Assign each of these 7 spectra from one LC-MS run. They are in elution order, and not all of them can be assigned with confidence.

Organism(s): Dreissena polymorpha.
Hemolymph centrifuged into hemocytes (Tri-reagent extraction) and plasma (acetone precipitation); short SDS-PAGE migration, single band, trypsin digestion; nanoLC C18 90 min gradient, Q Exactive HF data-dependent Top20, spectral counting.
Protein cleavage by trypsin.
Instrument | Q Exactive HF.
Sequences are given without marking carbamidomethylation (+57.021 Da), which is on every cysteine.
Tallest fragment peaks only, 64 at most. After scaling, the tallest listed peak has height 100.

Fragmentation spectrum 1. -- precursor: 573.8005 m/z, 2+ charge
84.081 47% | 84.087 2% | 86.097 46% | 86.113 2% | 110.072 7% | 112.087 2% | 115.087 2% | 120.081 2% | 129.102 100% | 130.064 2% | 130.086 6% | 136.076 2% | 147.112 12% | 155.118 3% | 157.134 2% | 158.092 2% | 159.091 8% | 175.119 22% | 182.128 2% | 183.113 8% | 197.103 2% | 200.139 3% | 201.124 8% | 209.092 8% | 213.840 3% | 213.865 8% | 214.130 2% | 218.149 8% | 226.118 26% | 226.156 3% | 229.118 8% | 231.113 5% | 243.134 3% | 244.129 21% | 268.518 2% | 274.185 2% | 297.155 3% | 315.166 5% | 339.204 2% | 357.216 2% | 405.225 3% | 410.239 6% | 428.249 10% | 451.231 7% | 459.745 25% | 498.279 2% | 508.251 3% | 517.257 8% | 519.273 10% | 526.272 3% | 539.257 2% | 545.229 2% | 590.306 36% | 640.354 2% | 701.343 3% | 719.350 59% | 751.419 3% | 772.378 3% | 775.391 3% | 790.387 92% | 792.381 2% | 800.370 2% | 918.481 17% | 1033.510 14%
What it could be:
#1 IDKAEANMVR 75%
Peak assignments:
175.119 → y1
274.185 → y2
405.225 → y3
519.273 → y4
590.306 → y5
719.350 → y6
790.387 → y7
918.481 → y8
459.745 → y8++
1033.510 → y9
517.257 → y9++
229.118 → b2
357.216 → b3
428.249 → b4
158.092 → y1-NH3
701.343 → y6-H2O
772.378 → y7-H2O
451.231 → y8-NH3++
508.251 → y9-H2O++
339.204 → b3-H2O
410.239 → b4-H2O
201.124 → a2
200.139 → internal-KA
244.129 → internal-DK
315.166 → internal-DKA
84.081 → imm K-NH3
86.097 → imm L/I
112.087 → imm R-NH3

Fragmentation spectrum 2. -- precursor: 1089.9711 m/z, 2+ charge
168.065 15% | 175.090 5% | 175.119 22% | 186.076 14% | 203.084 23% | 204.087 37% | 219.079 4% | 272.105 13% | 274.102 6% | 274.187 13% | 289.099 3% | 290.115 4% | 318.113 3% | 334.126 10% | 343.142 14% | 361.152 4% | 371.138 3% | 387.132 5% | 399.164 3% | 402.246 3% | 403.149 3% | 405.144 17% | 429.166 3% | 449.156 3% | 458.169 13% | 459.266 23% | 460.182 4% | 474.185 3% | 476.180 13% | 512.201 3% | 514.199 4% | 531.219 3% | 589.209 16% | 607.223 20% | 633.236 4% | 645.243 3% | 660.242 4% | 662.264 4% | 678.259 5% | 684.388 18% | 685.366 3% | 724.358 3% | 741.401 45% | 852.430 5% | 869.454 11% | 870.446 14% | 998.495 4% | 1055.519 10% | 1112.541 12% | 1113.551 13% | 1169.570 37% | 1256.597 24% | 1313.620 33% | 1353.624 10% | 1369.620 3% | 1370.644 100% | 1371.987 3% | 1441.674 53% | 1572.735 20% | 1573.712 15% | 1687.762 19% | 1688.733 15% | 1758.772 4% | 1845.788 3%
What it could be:
#1 MAMSADMAGGSGGGQ(deam)QGPQGQVR 50%
#2 MAMSADMAGGSGGGQQ(deam)GPQGQVR 45%
These differ only in where the modification sits.
Peak assignments for the first candidate:
175.119 → y1
274.187 → y2
402.246 → y3
459.266 → y4
684.388 → y6
741.401 → y7
869.454 → y8
998.495 → y9
1055.519 → y10
1112.541 → y11
1169.570 → y12
1256.597 → y13
1313.620 → y14
1370.644 → y15
1441.674 → y16
1572.735 → y17
1687.762 → y18
1758.772 → y19
1845.788 → y20
203.084 → b2
334.126 → b3
607.223 → b6
852.430 → y8-NH3
1353.624 → y15-NH3
403.149 → b4-H2O
474.185 → b5-H2O
589.209 → b6-H2O
175.090 → a2
219.079 → internal-MS
272.105 → internal-AMS-H2O
274.102 → internal-SAD
290.115 → internal-AMS
318.113 → internal-ADM
361.152 → internal-AMSA
405.144 → internal-MSAD
1113.551 → y11 isotope

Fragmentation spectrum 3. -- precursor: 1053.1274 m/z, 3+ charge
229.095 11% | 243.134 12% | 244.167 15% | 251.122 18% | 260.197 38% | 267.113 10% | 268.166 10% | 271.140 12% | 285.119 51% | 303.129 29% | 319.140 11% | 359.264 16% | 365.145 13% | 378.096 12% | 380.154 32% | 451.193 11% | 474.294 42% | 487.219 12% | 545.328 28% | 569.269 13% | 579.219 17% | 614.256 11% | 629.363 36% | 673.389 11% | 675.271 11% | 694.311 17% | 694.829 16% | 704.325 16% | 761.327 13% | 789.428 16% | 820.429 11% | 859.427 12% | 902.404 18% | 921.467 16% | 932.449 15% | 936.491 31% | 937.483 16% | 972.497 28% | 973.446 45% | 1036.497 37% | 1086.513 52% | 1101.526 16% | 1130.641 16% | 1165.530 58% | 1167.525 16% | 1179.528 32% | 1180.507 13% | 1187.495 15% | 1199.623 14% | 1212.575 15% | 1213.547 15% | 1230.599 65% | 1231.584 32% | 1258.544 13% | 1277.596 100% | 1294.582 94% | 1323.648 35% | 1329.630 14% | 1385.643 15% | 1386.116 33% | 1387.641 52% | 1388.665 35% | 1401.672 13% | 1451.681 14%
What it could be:
#1 MFGNELSYNMYGANNGVEEDTM(ox)QADVLK isolated at M+1 80%
#2 MFGNELSYNMYGANN(deam)GVEEDTM(ox)QADVLK 10%
The extra dalton could be deamidation or an isotope peak.
Peak assignments for the first candidate:
260.197 → y2
359.264 → y3
474.294 → y4
545.328 → y5
673.389 → y6
820.429 → y7
921.467 → y8
1036.497 → y9
1165.530 → y10
1294.582 → y11
579.219 → b5
1187.495 → b10
972.497 → y9-CH4SO
1180.507 → y21-H2O++
675.271 → b6-NH3
761.327 → b7-H2O
251.122 → a2
271.140 → internal-NGV
319.140 → internal-FGN
365.145 → internal-SYN

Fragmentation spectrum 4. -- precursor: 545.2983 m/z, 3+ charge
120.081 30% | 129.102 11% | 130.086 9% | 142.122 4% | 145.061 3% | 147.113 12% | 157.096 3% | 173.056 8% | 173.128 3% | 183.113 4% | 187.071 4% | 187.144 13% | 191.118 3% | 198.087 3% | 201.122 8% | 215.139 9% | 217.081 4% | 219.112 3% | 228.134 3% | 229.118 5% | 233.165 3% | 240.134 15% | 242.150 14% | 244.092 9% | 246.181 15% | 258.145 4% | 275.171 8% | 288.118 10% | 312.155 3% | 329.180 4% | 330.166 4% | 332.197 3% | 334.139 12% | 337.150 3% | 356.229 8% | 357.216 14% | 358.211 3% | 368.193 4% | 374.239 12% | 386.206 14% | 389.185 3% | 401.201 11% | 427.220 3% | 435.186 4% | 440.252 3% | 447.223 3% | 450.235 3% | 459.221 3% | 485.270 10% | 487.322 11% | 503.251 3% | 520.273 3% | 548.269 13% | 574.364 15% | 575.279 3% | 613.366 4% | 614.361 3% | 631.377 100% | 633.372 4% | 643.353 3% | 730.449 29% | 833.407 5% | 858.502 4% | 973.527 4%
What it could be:
#1 LTDAFLDGAVGSLQVK 75%
Peak assignments:
147.113 → y1
246.181 → y2
374.239 → y3
487.322 → y4
631.377 → y6
730.449 → y7
858.502 → y9
973.527 → y10
215.139 → b2
330.166 → b3
401.201 → b4
548.269 → b5
833.407 → b8
129.102 → y1-H2O
130.086 → y1-NH3
356.229 → y3-H2O
357.216 → y3-NH3
613.366 → y6-H2O
312.155 → b3-H2O
187.144 → a2
520.273 → a5
145.061 → internal-GS
157.096 → internal-VG
173.056 → internal-DG
173.128 → internal-SL-CO
183.113 → internal-SL-H2O
187.071 → internal-DA
191.118 → internal-AF-CO
201.122 → internal-SL
217.081 → internal-TD
219.112 → internal-AF
228.134 → internal-QV
229.118 → internal-LD
240.134 → internal-GSL-H2O
242.150 → internal-LQ
244.092 → internal-DGA
258.145 → internal-GSL
288.118 → internal-TDA
329.180 → internal-SLQ
332.197 → internal-AFL
334.139 → internal-DAF
386.206 → internal-GSLQ
435.186 → internal-TDAF
447.223 → internal-DAFL
120.081 → imm F

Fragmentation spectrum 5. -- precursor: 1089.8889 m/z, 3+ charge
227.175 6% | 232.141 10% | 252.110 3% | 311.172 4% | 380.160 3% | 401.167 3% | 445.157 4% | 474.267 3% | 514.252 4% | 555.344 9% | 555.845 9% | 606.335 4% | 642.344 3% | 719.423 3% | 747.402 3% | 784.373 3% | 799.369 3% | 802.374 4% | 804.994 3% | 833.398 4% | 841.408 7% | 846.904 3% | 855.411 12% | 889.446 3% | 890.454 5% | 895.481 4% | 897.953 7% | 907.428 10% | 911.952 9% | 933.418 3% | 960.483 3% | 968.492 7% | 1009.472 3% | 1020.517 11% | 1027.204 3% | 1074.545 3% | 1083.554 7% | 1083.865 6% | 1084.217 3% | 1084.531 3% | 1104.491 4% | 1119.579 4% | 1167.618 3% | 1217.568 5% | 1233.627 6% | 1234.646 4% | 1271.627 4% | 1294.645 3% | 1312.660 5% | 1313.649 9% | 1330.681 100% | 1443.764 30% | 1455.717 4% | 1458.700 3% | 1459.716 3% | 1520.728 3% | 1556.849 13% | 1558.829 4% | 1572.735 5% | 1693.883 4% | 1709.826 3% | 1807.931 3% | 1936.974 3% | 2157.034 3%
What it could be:
#1 LLGDDKCMGNILQNHLLPNVICSSVIEGR isolated at M+2 99%
Peak assignments:
232.141 → y2
474.267 → y4
747.402 → y7
907.428 → y8
1020.517 → y9
1119.579 → y10
1233.627 → y11
1330.681 → y12
1443.764 → y13
1556.849 → y14
1807.931 → y16
1312.660 → y23++
227.175 → b2
514.252 → b5
642.344 → b6
802.374 → b7
933.418 → b8
1104.491 → b10
1217.568 → b11
1458.700 → b13
1709.826 → b15
855.411 → b15++
911.952 → b16++
968.492 → b17++
1313.649 → y12-NH3
895.481 → y16-H2O++
784.373 → b7-H2O
846.904 → b15-NH3++
1294.645 → b23-H2O++
1083.554 → precursor-NH3+++
252.110 → internal-NH
311.172 → internal-PNV
401.167 → internal-LGDD
1459.716 → b13 isotope

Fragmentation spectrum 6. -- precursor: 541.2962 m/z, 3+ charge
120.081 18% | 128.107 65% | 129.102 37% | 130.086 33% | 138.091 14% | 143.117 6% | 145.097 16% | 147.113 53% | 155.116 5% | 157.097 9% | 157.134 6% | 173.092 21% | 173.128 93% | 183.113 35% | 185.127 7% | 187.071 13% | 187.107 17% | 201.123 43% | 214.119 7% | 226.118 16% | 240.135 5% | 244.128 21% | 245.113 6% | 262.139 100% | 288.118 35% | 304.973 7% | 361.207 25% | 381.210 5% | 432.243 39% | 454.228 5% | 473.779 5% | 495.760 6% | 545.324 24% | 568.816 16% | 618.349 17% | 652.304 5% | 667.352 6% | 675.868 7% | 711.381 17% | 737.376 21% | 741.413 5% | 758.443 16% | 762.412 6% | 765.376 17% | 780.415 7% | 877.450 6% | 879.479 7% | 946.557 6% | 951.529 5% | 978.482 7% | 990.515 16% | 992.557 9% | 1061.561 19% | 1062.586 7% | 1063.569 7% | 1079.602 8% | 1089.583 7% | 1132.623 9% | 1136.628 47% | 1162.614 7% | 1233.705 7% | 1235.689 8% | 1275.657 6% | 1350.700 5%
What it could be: no peptide assigned

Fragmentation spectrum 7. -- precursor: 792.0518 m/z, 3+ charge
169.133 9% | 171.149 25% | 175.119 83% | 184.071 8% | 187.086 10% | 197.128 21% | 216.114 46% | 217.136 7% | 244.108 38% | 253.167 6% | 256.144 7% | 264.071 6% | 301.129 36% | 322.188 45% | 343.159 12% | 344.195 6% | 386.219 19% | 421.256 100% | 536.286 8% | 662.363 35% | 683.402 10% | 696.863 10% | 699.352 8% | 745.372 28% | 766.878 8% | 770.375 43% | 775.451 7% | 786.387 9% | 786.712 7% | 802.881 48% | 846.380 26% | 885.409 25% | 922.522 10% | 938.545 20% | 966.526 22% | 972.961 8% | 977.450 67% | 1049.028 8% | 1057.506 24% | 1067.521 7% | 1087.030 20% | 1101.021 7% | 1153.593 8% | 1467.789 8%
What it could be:
#1 GWGIIRPWPFAADDAYDVFR with a sodium ion in place of a proton (+21.982 Da); the site is not settled 90%
Peak assignments:
175.119 → y1
322.188 → y2
421.256 → y3
536.286 → y4
699.352 → y5
770.375 → y6
885.409 → y7
846.380 → y14++
244.108 → b2
301.129 → b3
683.402 → b6
966.526 → b8
745.372 → b13++
802.881 → b14++
977.450 → b17++
1057.506 → y18-NH3++
216.114 → a2
786.387 → precursor-NH3+++